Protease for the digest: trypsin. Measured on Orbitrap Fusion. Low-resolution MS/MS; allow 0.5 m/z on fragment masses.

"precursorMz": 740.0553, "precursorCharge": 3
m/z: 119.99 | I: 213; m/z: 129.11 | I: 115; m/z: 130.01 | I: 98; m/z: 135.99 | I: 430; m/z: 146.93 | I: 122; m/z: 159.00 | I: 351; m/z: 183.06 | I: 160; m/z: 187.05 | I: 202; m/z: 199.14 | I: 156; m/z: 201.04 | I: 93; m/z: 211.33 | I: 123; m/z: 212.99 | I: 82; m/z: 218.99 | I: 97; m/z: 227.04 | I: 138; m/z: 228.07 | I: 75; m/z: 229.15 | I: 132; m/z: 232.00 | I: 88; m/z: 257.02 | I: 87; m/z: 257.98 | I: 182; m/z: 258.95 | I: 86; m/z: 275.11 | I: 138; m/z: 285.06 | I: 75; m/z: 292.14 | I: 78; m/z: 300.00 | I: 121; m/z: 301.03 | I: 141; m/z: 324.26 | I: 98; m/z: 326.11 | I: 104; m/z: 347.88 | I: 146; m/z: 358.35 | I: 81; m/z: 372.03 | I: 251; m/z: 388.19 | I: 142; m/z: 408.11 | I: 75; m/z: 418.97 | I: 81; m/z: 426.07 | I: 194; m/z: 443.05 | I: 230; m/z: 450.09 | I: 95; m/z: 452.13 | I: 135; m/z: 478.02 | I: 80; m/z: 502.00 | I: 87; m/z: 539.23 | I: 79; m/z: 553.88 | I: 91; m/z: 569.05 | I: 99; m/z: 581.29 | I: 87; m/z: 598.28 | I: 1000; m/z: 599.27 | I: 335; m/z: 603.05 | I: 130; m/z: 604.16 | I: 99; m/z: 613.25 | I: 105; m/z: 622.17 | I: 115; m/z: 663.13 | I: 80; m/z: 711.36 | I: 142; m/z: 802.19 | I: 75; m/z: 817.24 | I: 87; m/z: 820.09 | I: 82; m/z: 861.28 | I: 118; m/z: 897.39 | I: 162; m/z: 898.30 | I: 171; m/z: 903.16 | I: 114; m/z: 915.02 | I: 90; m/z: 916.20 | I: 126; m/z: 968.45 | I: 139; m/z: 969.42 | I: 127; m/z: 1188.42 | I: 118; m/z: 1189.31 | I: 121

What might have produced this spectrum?
DANAAFETPIGYAWLPLLQK
Match probability: 0.99

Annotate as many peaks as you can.
| m/z | ion |
|---|---|
| 146.93 | y1 |
| 275.11 | y2 |
| 388.19 | y3 |
| 598.28 | y5 |
| 711.36 | y6 |
| 897.39 | y7 |
| 968.45 | y8 |
| 187.05 | b2 |
| 301.03 | b3 |
| 372.03 | b4 |
| 443.05 | b5 |
| 916.20 | b17²⁺ |
| 257.02 | y2-H2O |
| 581.29 | y5-NH3 |
| 915.02 | y16-H2O²⁺ |
| 426.07 | b5-NH3 |
| 802.19 | b8-H2O |
| 119.99 | imm. F |
| 135.99 | imm. Y |
| 159.00 | imm. W |
| 599.27 | y5 13C |

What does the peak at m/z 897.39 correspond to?
For m/z 897.39, the assignment is y7: the last 7 residues (WLPLLQK), charge 1+.

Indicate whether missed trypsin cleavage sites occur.
No, none.

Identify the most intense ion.
It is y5 at m/z 598.28: the last 5 residues (PLLQK), charge 1+.